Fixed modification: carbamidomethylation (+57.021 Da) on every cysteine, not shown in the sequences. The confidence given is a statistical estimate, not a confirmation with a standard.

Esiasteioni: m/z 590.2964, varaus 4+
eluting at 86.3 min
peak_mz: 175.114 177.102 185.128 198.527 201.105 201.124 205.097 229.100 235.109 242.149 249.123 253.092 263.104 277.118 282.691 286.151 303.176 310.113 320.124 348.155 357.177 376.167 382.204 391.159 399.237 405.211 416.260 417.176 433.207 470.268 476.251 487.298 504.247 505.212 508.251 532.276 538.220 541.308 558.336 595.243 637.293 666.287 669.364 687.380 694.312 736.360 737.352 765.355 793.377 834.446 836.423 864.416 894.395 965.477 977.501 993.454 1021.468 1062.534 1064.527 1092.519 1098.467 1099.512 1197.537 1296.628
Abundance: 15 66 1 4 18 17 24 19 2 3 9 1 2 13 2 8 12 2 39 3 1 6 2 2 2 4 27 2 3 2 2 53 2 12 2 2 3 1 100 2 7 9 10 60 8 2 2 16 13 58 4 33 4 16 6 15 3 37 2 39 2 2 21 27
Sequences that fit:
- GFDIAGVEGHN(deam)VVPMFEAALQR (prob. 90%)
Formula: C105H160N28O32S
Explained intensity: 80%
Species: Sordaria macrospora
Measured neutral mass: 2357.156 Da
Residues the ladder does not order: G1-F2, G6-N11
Peak annotations:
a2	177.102
int IA	185.128
int PM-CO	201.105
b2	205.097
int PM	229.100
int FD-CO	235.109
int LQ	242.149
int FE-CO	249.123
int HN(deam)	253.092
int FD	263.104
int FE	277.118
y2-NH3	286.151
y2	303.176
int GHN(deam)	310.113
b3	320.124
int FEA	348.155
int DIAG	357.177
int PMF	376.167
y3-NH3	399.237
a4	405.211
y3	416.260
b4	433.207
y4-NH3	470.268
a5	476.251
y4	487.298
b5	504.247
int PMFE	505.212
y5-NH3	541.308
y5	558.336
y6-H2O	669.364
y6	687.380
y7	834.446
y8	965.477
y9	1062.534
b21++	1092.519
b11	1098.467
b12	1197.537
b13	1296.628

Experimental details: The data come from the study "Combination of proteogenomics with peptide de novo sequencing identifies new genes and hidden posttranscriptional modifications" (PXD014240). The biological source of the sample is Sordaria macrospora. Experimental condition: strain: R19027 (wild type); genotype: wild type; genome: PRJNA391581; material: mycelium; time: 7 days; medium: BMM liquid medium; method: trypsin digestion, pH 8. Proteins were proteolysed with trypsin.